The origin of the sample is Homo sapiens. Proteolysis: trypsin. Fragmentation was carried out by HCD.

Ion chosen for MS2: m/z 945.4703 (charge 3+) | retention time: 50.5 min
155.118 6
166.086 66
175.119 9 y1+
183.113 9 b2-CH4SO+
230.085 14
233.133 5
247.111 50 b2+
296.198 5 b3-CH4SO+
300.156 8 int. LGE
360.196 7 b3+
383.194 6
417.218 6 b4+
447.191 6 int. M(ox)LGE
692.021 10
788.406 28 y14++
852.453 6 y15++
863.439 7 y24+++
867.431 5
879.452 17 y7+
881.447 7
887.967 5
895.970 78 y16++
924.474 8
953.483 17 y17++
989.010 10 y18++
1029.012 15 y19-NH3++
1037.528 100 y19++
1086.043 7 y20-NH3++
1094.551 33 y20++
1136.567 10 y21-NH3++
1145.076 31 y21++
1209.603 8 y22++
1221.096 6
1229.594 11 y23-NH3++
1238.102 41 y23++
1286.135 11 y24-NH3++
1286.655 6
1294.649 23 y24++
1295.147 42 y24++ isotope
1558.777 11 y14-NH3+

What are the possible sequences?
VM(ox)LGETNPADSKPGTIRGDFC(cam)IQVGR 0.99